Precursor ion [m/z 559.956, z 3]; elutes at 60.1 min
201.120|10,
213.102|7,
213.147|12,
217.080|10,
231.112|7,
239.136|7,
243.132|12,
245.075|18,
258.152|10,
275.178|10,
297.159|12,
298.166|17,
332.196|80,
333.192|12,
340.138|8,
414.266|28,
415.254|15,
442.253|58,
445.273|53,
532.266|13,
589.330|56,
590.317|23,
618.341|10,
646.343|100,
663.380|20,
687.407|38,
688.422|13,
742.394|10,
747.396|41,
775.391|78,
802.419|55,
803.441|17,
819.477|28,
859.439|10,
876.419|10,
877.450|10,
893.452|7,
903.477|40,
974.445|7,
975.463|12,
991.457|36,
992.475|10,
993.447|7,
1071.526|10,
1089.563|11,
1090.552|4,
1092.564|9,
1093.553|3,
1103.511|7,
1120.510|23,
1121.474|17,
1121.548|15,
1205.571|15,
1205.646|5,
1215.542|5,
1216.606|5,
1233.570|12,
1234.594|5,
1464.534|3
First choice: RWVFGETDELIGQK (secure)
Elemental formula: C76H116N20O23; Theoretical neutral mass: 1676.8522 Da; Bonds covered: 9 of 13; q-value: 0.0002
Fragment ions: y3 at 332.196, y4 at 445.273, y6 at 687.407, y7 at 802.419, y8 at 903.477, y10 at 1089.563, b3 at 442.253, b4 at 589.330, b5 at 646.343, b6 at 775.391, b7 at 876.419, b8 at 991.457, b9 at 1120.510, b10 at 1233.570, y10-H2O at 1071.526, b8-NH3 at 974.445, a3 at 414.266, a6 at 747.396, internal TD at 217.080, internal EL at 243.132, internal DE at 245.075

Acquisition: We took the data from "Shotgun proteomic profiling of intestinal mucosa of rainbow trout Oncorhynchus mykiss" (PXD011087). Source organism: Oncorhynchus mykiss. Sample conditions: material: posterior intestinal mucosa; treatment: Yersinia ruckeri biotype 2 (A7959-11) bath exposure; time: 3 days post exposure; extract: FASP tryptic digest. Enzyme used for proteolysis: trypsin. Instrument | TripleTOF 5600.